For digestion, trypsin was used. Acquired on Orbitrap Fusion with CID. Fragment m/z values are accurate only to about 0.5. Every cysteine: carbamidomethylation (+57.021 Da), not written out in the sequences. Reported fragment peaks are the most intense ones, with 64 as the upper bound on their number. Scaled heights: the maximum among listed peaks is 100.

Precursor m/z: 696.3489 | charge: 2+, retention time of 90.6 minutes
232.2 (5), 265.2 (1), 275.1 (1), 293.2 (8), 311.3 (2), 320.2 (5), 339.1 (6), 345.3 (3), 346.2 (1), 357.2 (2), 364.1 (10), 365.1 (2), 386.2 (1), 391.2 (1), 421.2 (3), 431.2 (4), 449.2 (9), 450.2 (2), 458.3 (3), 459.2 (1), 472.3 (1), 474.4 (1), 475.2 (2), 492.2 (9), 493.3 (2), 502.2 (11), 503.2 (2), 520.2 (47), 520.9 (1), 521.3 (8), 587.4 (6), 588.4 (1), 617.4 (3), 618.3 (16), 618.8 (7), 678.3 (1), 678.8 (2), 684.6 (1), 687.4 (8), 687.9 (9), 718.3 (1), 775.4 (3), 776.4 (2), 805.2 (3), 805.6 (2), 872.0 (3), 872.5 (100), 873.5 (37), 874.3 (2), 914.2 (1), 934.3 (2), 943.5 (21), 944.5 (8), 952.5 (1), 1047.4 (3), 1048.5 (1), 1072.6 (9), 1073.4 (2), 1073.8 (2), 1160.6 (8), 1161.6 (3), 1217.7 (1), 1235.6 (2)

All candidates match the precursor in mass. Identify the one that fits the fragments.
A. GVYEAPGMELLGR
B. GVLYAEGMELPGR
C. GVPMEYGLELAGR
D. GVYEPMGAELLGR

A, GVYEAPGMELLGR. Count the b and y ions that match: 21 for A, 5 for B, 5 for C and 16 for D.

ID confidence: 0.99
Marked peaks: {"872.5": "y8", "520.2": "b5", "873.5": "y8 iso1", "943.5": "y9", "618.3": "y11^2", "502.2": "b5-H2O", "492.2": "a5", "449.2": "b4", "1072.6": "y10", "944.5": "y9 iso1", "687.4": "parent-H2O^2", "1160.6": "b11", "587.4": "y5", "320.2": "b3", "232.2": "y2", "431.2": "b4-H2O", "458.3": "y4", "617.4": "b6", "775.4": "y7", "421.2": "a4", "1161.6": "b11 iso1", "345.3": "y3", "1047.4": "b10", "1235.6": "y11", "934.3": "b9", "1073.4": "y10 iso1", "503.2": "b5-H2O iso1", "450.2": "b4 iso1", "459.2": "y4 iso1", "588.4": "y5 iso1", "1048.5": "b10 iso1"}